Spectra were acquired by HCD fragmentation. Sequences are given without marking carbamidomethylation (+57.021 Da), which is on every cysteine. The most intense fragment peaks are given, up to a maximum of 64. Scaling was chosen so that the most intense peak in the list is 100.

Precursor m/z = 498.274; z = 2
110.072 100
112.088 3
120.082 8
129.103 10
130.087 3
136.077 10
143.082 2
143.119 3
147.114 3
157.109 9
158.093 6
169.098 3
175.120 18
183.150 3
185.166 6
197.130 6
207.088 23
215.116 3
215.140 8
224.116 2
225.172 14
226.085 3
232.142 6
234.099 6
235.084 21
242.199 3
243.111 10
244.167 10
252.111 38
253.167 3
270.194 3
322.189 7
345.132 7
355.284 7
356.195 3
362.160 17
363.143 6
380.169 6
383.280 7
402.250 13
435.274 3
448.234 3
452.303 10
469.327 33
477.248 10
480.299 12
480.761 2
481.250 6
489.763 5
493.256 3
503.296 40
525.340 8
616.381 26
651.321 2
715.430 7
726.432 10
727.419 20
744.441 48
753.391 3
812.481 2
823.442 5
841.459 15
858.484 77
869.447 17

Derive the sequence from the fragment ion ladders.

The precursor m/z of 498.274 at charge 2+ translates to a neutral mass of 994.533 Da.

y series, read from the C-terminus, beginning at water plus a proton (19.018):
y1 175.120: +156.102 = R
y2 232.142: +57.022 = G
y4 402.250: +170.108 = a gap that may be A + V, or G + L/I (this step gives no order)
y5 503.296: +101.046 = T
y6 616.381: +113.085 = L/I
y7 744.441: +128.060 = Q
y8 858.484: +114.043 = N
From: last y ion; to: whole peptide (MH+); difference: 137.06 = H

Reading from the N-terminal end, the b series starts at a proton (1.007):
b2 252.111: +251.104 = a gap that may be H + N (this step gives no order)
b3 380.169: +128.058 = Q
b4 493.256: +113.087 = L/I
b6 651.321: +158.065 = a gap that may be A + S, or G + T (this step gives no order)
The whole peptide (MH+ - H2O) lies 326.21 above the last b ion, matching residues not identified by this step

b 651.321 plus y 402.250 differs from the neutral mass plus two protons by 57.02 = G
b 651.321 plus y 232.142 differs from the neutral mass plus two protons by 113.08 = L/I

The peptide matched here is HNQITGIGR; its mass is calculated as 994.531 Da. These steps cannot tell L from I.

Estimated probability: 0.99
Fragment matches: 110.072 immonium H; 112.088 immonium R-NH3; 157.109 y1-H2O; 158.093 y1-NH3; 175.120 y1; 197.130 int IT-H2O; 215.116 y2-NH3; 215.140 int IT; 224.116 a2; 232.142 y2; 234.099 b2-H2O; 235.084 b2-NH3; 243.111 int NQ; 252.111 b2; 356.195 int NQI; 362.160 b3-H2O; 363.143 b3-NH3; 380.169 b3; 402.250 y4; 489.763 precursor-NH3++; 493.256 b4; 503.296 y5; 616.381 y6; 651.321 b6; 726.432 y7-H2O; 727.419 y7-NH3; 744.441 y7; 841.459 y8-NH3; 858.484 y8